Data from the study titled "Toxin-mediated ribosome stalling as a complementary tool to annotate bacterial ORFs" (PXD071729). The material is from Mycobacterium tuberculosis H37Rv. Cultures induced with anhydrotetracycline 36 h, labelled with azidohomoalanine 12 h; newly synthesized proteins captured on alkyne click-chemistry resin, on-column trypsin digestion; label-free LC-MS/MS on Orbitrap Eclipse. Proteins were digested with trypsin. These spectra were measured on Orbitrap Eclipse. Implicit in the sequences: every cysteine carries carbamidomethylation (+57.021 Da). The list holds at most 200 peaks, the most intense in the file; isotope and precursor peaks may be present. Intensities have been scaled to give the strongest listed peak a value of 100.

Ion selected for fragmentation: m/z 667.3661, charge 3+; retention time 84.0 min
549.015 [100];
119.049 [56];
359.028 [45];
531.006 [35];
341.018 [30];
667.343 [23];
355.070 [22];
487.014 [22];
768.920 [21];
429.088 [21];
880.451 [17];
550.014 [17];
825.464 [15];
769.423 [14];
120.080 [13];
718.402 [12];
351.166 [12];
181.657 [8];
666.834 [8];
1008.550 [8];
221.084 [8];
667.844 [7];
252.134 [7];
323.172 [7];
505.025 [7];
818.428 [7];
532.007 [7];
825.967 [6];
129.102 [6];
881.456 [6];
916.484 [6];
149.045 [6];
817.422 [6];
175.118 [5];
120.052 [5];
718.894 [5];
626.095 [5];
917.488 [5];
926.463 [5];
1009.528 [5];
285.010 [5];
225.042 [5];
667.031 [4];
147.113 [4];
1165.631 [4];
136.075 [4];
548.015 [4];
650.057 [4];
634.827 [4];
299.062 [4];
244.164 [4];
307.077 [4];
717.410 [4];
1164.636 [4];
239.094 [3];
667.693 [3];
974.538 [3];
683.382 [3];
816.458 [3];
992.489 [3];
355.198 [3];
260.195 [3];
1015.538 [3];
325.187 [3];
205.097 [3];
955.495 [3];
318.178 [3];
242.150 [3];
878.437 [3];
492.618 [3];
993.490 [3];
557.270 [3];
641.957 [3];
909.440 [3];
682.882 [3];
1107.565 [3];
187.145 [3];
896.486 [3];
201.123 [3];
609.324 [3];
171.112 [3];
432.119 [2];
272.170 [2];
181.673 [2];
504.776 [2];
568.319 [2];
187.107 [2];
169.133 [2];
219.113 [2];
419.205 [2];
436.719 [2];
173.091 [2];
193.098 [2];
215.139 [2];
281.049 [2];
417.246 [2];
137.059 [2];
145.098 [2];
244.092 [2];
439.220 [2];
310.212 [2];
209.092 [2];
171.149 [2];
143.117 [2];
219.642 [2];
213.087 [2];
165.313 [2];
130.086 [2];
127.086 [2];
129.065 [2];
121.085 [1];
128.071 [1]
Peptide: [Gln->pyro-Glu]-QPAALTATVGVKPTYGTVSR (0.90)
Modifications: cyclisation to pyroglutamate on the N-terminus
From protein: Glutamyl-tRNA(Gln) amidotransferase subunit A (gatA, P9WQA1)
Position in protein: 183-202
Residues the ladder does not order: Q1-P2, T8-V9, G10-V11, P13-S19
Peak identities:
y15++ 768.920
y8 880.451
y16++ 825.464
y15++ M+1 769.423
y14++ 718.402
b4 351.166
y9 1008.550
a3 252.134
a4 323.172
y16++ M+1 825.967
y8 M+1 881.456
y1 175.118
y11 M+1 1165.631
Imm-Y 136.075
y11 1164.636
b11-H2O 974.538
y13++ M+1 683.382
y16-H2O++ 816.458
y13++ 682.882
y9++ 504.776
b2 209.092